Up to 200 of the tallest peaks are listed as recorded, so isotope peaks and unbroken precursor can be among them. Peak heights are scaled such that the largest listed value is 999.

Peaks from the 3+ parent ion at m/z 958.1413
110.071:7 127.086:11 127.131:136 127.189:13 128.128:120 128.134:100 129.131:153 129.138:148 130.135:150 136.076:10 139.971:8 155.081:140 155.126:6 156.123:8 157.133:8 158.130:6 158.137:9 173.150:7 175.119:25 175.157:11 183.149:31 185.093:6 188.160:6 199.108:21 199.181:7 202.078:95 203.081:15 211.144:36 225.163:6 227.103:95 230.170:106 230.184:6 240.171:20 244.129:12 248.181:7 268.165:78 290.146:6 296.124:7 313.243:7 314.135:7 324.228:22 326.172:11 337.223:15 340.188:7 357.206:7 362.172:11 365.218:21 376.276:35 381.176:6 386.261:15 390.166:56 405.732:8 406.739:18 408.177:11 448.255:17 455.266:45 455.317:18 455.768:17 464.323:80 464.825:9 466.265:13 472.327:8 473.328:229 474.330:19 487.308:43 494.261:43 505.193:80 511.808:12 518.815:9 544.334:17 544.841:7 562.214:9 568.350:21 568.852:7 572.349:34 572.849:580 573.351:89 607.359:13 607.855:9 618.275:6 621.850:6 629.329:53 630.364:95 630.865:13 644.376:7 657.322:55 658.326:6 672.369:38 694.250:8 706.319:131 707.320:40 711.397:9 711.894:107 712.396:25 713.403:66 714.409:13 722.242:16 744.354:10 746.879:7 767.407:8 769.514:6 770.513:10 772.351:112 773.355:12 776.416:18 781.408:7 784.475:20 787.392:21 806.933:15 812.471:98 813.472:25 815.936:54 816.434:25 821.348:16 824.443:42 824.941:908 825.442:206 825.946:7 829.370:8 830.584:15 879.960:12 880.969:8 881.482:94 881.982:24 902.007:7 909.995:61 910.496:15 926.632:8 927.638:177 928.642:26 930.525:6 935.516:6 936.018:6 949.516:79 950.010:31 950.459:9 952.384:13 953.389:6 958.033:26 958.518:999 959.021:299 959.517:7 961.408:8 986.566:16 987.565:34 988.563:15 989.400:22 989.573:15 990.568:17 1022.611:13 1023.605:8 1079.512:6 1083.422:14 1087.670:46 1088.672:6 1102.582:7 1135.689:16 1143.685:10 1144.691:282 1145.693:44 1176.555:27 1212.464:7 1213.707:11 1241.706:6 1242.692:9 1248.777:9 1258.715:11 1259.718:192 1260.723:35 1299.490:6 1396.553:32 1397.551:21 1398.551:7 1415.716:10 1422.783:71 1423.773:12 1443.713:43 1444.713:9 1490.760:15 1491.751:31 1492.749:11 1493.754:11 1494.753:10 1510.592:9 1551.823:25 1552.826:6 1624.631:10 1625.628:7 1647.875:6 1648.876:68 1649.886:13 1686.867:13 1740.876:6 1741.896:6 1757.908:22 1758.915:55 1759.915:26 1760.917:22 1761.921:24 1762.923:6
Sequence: K(tmt)EPEVPILINNPSEMMDPSTMDR
Match confidence: highly likely, 85%
Competing matches: anything else - less likely, 15%
Modifications: a TMT 6/10/11-plex tag on K1; Theoretical neutral mass: 2871.4019 Da; Mass error: +0.0 ppm; Share of listed intensity explained: 19%; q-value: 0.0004; From protein: Elongation factor 4 (lepA, A0A411DS79); Residues: 377-399; Neutral mass: 2871.402 Da; Order taken from the database: K1-E2, P3-E4, P18-M21
Fragment annotation: 175.119 is y(1); 290.146 is y(2); 706.319 is y(6); 821.348 is y(7); 952.384 is y(8); 1083.422 is y(9); 1212.464 is y(10); 1299.490 is y(11); 1396.553 is y(12); 1510.592 is y(13); 1624.631 is y(14); 487.308 is b(2); 713.403 is b(4); 357.206 is b(4) 2+; 812.471 is b(5); 406.739 is b(5) 2+; 455.266 is b(6) 2+; 1022.611 is b(7); 511.808 is b(7) 2+; 1135.689 is b(8); 568.350 is b(8) 2+; 1248.777 is b(9); 784.475 is a(5); 230.170 is intact tag; 127.131 is reporter ion; 128.128 is reporter ion; 128.134 is reporter ion; 129.131 is reporter ion; 129.138 is reporter ion; 130.135 is reporter ion; 455.768 is b(6) 2+ iso1; 568.852 is b(8) 2+ iso1; 707.320 is y(6) iso1; 714.409 is b(4) iso1; 813.472 is b(5) iso1; 953.389 is y(8) iso1; 1023.605 is b(7) iso1; 1397.551 is y(12) iso1; 1398.551 is y(12) iso2; 1625.628 is y(14) iso1

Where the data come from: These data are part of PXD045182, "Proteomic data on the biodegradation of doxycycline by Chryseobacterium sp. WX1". The sample analysed here came from Chryseobacterium sp. P567. Sample details: strain: WX1; material: cells; time: 24 h; medium: doxycycline degradation medium. Protein cleavage by trypsin. MS2 spectra: HCD, acquired on Orbitrap Exploris 480.